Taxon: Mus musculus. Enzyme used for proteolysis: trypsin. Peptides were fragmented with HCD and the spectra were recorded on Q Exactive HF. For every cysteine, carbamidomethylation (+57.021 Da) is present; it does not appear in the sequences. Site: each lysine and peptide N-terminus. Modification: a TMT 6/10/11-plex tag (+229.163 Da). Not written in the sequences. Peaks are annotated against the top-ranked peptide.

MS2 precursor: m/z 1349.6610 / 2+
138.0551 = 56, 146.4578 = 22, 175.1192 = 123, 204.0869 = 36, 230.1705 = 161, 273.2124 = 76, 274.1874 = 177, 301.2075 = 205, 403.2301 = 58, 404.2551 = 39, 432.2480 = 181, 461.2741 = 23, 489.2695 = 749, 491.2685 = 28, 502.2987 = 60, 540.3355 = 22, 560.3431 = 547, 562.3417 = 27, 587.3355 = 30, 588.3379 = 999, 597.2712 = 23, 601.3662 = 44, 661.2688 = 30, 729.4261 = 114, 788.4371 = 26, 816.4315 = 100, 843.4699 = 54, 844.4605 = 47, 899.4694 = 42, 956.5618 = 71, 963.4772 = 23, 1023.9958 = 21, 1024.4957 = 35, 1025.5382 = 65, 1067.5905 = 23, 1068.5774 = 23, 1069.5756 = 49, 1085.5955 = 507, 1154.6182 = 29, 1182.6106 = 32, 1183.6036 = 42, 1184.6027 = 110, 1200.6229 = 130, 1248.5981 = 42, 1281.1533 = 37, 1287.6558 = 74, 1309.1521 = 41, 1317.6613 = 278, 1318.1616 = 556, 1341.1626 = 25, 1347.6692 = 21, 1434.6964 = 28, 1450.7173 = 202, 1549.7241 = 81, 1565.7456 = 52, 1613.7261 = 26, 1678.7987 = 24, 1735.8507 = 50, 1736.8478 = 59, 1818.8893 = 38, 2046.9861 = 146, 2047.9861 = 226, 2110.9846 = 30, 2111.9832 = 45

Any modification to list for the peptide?
Yes, report oxidation on M7.

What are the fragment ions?
b4 = 588.34 | b3 = 489.27 | precursor-CH4SO^2 13C = 1318.16 | a4 = 560.34 | y9 = 1085.60 | precursor-CH4SO^2 = 1317.66 | y18-CH4SO 13C = 2047.99 | b1 = 301.21 | y12 = 1450.72 | b2 = 432.25 | y2 = 274.19 | tag ion = 230.17 | y18-CH4SO = 2046.99 | y10 = 1200.62 | y1 = 175.12 | y6 = 729.43 | b10-CH4SO = 1184.60 | b6 = 816.43 | b13-CH4SO = 1549.72 | a1 = 273.21 | y11 = 1287.66 | y8 = 956.56 | y4 = 502.30 | y15 13C = 1736.85 | y3 = 403.23 | y7 = 843.47 | y13 = 1565.75 | y15 = 1735.85 | b9-CH4SO = 1069.58 | y18 13C = 2111.98 | y5 = 601.37 | b7-CH4SO = 899.47 | y10-NH3 = 1183.60 | b10 = 1248.60 | a2 = 404.26 | y16-CH4SO = 1818.89 | y10-H2O = 1182.61 | y18 = 2110.98 | internal PMM[+15.9949]GLD = 661.27 | b12-CH4SO = 1434.70 | a6 = 788.44 | b13 = 1613.73 | y9-NH3 = 1068.58 | y9-H2O = 1067.59 | a3 = 461.27 | b11-CH4SO = 1347.67

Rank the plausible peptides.
AMGVPMM[+15.9949]GLDYSDEINQVVEVR [95%]